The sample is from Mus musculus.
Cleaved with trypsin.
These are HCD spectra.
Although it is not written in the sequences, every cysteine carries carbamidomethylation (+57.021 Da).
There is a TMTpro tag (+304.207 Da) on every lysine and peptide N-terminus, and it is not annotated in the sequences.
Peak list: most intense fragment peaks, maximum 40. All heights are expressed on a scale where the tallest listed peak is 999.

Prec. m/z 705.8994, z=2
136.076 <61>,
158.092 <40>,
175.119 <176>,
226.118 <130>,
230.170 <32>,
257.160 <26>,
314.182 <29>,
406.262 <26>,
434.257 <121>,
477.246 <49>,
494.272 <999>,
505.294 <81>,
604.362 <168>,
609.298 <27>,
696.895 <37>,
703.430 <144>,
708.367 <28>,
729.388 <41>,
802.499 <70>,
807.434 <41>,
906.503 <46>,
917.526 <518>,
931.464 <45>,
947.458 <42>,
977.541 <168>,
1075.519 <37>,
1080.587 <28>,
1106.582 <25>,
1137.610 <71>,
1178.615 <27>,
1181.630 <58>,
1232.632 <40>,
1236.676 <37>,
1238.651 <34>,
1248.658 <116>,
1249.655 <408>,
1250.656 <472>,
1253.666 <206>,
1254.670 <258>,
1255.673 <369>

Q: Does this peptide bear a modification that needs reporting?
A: Negative.

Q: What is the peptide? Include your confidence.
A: EAVVVDYGVR (0.99)

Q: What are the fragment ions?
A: 136.076 [Imm-Y], 158.092 [y1-NH3], 175.119 [y1], 257.160 [y2-NH3], 314.182 [y3-NH3], 406.262 [a1], 434.257 [b1], 477.246 [y4-NH3], 494.272 [y4], 505.294 [b2], 604.362 [b3], 609.298 [y5], 696.895 [p-H2O^2], 703.430 [b4], 708.367 [y6], 802.499 [b5], 807.434 [y7], 906.503 [y8], 917.526 [b6], 977.541 [y9], 1080.587 [b7], 1137.610 [b8], 1236.676 [b9]

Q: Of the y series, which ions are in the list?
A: y1, y4, y5, y6, y7, y8 and y9.